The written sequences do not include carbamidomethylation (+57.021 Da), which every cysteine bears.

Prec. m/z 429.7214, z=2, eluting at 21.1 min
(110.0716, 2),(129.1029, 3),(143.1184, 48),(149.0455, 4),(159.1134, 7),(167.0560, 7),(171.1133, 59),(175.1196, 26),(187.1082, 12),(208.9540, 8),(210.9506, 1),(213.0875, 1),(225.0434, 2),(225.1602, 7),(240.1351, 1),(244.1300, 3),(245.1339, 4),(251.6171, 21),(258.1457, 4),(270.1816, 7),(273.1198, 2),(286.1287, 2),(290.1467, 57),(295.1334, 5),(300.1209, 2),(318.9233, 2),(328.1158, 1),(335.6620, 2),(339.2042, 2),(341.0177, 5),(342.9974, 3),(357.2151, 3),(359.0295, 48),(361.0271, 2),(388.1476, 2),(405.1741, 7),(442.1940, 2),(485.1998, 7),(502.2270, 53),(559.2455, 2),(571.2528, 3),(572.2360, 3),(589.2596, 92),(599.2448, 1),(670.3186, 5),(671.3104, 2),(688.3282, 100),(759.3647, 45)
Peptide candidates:
1. VAVSPDDR | very strong
Formula: C35H59N11O14; Protein match: tRNA (guanine-N(7)-)-methyltransferase non-catalytic subunit WDR4 (WDR4, P57081); Residues: 151-158; Species: Homo sapiens
Fragment annotation:
  175.1196 y1
  290.1467 y2
  405.1741 y3
  502.2270 y4
  251.6171 y4²⁺
  589.2596 y5
  295.1334 y5²⁺
  688.3282 y6
  759.3647 y7
  171.1133 b2
  270.1816 b3
  357.2151 b4
  273.1198 y2-NH3
  388.1476 y3-NH3
  485.1998 y4-NH3
  571.2528 y5-H2O
  572.2360 y5-NH3
  286.1287 y5-H2O²⁺
  670.3186 y6-H2O
  335.6620 y6-H2O²⁺
  339.2042 b4-H2O
  143.1184 a2
  159.1134 int VS-CO
  187.1082 int VS
  213.0875 int PD
  240.1351 int AVS-H2O
  258.1457 int AVS
  300.1209 int SPD
  328.1158 int PDD

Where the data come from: Origin (species): Homo sapiens. Spectra were acquired by HCD fragmentation.